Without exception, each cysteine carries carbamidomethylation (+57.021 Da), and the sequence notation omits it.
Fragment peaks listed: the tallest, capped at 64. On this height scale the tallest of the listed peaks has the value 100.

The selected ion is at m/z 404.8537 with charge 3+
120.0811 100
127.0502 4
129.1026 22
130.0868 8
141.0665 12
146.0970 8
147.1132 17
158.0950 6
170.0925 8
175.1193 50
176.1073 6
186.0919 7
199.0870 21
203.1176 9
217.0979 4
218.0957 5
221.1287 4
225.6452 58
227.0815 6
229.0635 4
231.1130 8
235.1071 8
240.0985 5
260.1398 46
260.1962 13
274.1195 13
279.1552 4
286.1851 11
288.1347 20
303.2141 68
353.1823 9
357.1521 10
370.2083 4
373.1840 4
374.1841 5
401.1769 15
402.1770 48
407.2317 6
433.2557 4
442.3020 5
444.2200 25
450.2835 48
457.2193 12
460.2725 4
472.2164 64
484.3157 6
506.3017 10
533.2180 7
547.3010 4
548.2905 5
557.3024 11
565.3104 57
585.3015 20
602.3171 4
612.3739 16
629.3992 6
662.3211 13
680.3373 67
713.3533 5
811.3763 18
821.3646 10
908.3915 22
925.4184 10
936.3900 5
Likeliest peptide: GT[-18.0106]FNMDDFKR (85%)
Modifications: dehydration on T2
Formula: C53H77N15O16S
Intensity explained: 62%
Backbone bonds with an ion: 8 of 9
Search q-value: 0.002
Precursor neutral mass: 1211.539 Da
Interpreted peaks: 175.1193 (y1+), 303.2141 (y2+), 450.2835 (y3+), 225.6452 (y3++), 565.3104 (y4+), 680.3373 (y5+), 811.3763 (y6+), 925.4184 (y7+), 141.0665 (b2+), 288.1347 (b3+), 402.1770 (b4+), 533.2180 (b5+), 158.0950 (y1-NH3+), 286.1851 (y2-NH3+), 433.2557 (y3-NH3+), 547.3010 (y4-H2O+), 662.3211 (y5-H2O+), 908.3915 (y7-NH3+), 260.1398 (a3+), 374.1841 (a4+), 203.1176 (internal-T[-18.0106]F-CO), 231.1130 (internal-T[-18.0106]F), 120.0811 (F immonium)

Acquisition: Species in the dataset: Spodoptera frugiperda and Trichoplusia ni. Sample details: strain: High Five; material: cells; extract: tryptic peptides, high pH reversed-phase prefractionated; method: MaxQuant Andromeda peak list, HCD FTMS. For digestion, trypsin was used. Where isotope peaks gave a fragment's charge, it was converted to its singly charged m/z.